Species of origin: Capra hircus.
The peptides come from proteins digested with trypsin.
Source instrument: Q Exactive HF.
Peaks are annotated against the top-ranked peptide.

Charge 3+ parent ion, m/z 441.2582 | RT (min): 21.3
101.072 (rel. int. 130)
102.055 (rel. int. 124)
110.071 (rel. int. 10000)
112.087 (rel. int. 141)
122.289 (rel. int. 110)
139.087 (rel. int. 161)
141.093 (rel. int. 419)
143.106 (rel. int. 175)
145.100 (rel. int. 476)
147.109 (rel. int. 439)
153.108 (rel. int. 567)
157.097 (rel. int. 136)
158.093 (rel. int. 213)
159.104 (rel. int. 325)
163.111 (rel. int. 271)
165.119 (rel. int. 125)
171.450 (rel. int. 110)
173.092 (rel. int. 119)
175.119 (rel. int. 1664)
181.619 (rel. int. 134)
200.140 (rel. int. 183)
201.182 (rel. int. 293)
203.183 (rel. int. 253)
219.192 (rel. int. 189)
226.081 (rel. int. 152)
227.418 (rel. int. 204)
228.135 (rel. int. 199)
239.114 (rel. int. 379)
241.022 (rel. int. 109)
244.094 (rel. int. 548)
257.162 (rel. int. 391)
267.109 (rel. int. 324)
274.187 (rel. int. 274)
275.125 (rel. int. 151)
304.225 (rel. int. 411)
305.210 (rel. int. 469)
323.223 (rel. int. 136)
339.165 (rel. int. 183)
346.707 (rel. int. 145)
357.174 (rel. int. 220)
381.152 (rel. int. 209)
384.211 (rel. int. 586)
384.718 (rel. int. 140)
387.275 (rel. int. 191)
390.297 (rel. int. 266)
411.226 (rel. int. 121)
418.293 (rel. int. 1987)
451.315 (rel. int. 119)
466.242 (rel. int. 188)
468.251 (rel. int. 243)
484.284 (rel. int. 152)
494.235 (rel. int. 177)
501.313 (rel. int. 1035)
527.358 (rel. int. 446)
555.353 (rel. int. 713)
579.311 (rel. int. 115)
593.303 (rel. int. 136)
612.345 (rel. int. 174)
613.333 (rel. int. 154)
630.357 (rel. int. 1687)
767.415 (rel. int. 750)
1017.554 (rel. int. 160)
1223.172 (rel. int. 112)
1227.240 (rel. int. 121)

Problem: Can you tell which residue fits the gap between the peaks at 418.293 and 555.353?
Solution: Taking the difference yields 137.060, in agreement with histidine (H), residue mass 137.059.

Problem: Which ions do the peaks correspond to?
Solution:
mz,ion
175.12,y1 +R
274.19,y2 +V
387.28,y3 +I
501.31,y4 +N
630.36,y5 +E
767.42,y6 +H
384.21,y6²⁺
418.29,b1 +(itraq8)-L
555.35,b2 +H
346.71,b3²⁺ +H
411.23,b4²⁺ +E
468.25,b5²⁺ +N
158.09,y1-NH3
257.16,y2-NH3
484.28,y4-NH3
612.35,y5-H2O
613.33,y5-NH3
390.30,a1
527.36,a2
200.14,int NI-CO
226.08,int EN-H2O
228.14,int NI
239.11,int HE-CO
244.09,int EN
267.11,int HE
275.13,int HH
339.17,int ENI-H2O
357.17,int ENI
381.15,int HEN
494.24,int HENI
102.06,Imm-E
110.07,Imm-H
112.09,Imm-R-NH3
305.21,intact tag

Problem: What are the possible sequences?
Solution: (itraq8)-LHHENIVR (99%)

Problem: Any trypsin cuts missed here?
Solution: There are none.

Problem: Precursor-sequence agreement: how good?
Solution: The calculated m/z comes out at 441.2596, for an error of -3.1 ppm.